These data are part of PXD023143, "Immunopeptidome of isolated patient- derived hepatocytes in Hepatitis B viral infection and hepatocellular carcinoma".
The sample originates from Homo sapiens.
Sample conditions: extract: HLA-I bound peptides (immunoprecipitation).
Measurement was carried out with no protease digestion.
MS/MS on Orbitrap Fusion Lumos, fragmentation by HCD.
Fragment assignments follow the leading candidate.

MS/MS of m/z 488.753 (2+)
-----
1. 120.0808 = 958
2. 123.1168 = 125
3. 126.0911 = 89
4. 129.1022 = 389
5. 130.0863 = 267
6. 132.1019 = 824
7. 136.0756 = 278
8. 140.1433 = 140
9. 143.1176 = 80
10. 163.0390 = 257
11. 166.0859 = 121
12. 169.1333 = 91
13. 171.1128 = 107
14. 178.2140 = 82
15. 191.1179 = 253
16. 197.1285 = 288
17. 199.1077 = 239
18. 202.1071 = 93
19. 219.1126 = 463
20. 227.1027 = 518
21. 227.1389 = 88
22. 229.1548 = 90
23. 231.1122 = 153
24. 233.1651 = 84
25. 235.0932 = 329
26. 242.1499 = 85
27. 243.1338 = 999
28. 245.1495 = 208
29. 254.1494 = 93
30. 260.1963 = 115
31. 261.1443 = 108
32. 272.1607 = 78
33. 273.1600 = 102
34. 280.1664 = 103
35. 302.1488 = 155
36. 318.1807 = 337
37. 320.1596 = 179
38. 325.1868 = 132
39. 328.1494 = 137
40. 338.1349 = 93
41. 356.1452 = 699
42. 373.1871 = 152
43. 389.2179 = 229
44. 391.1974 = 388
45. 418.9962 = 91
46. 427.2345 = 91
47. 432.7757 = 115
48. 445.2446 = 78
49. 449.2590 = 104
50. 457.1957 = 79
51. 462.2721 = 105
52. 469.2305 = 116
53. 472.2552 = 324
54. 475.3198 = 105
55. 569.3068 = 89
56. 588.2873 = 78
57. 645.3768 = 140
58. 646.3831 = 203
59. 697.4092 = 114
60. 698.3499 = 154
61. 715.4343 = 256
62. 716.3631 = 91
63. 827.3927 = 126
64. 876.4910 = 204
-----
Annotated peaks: y1 at 132.1019 | y2 at 261.1443 | y5 at 588.2873 | b2 at 219.1126 | b3 at 318.1807 | b4 at 389.2179 | b7 at 716.3631 | y2-18 at 243.1338 | y4-18 at 469.2305 | b5-18 at 472.2552 | b6-18 at 569.3068 | b7-18 at 698.3499 | b8-18 at 827.3927 | a2 at 191.1179 | AVA internal at 242.1499 | VAT-18 internal at 254.1494 | VAT internal at 272.1607 | TPE internal at 328.1494 | PEE-18 internal at 338.1349 | PEE internal at 356.1452 | TPEE internal at 457.1957 | immonium F at 120.0808
Sequence: FAVATPEEL
Confidence: high, 98%
PTMs: none
Molecular formula: C45H69N9O15
Share of listed intensity explained: 48%
Protein: E3 ubiquitin-protein ligase AMFR (AMFR, Q9UKV5)
Protein positions: 326-334
Neutral mass: 975.491 Da
Stretches of unproven order: F1-A2, T5-E7